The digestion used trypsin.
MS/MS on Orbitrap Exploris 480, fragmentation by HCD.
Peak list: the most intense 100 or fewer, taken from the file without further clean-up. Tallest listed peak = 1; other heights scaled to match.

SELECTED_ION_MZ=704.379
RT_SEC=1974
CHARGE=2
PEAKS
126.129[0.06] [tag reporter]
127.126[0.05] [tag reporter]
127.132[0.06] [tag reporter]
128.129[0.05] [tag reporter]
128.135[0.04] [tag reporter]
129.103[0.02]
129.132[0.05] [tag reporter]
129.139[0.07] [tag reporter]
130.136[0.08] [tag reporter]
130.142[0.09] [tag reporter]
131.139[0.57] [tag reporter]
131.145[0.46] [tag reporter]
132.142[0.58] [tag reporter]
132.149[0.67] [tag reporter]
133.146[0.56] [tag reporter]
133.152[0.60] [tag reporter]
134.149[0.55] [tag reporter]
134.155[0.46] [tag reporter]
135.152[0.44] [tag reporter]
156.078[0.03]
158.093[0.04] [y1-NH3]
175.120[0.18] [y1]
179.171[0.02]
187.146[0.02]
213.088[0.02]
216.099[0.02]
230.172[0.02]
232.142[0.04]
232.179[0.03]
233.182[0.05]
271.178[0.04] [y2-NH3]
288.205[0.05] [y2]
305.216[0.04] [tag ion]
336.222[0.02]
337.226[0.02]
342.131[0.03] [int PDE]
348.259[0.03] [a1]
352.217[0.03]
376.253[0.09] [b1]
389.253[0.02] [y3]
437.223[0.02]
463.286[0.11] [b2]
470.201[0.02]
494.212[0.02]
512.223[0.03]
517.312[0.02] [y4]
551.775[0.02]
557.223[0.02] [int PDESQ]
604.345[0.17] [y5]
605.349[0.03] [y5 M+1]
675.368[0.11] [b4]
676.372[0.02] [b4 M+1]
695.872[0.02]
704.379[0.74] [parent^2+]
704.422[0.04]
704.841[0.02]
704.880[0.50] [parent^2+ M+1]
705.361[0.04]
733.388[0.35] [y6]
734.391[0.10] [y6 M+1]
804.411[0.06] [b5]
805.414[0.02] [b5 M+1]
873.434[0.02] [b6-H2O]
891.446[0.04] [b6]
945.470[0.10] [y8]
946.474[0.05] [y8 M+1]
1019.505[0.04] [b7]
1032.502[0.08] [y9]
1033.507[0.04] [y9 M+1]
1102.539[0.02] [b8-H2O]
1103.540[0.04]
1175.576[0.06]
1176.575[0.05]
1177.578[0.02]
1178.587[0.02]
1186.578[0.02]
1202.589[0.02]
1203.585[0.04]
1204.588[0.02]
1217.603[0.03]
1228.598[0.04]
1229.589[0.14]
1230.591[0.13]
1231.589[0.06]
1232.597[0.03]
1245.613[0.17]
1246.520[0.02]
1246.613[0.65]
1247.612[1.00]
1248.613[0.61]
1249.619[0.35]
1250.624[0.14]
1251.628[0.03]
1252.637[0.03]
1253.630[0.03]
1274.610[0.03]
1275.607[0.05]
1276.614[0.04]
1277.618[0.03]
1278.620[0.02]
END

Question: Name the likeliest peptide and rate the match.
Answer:
1. [TMTpro]-ASPDESQTLR, 99%

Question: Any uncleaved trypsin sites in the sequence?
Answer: It has none.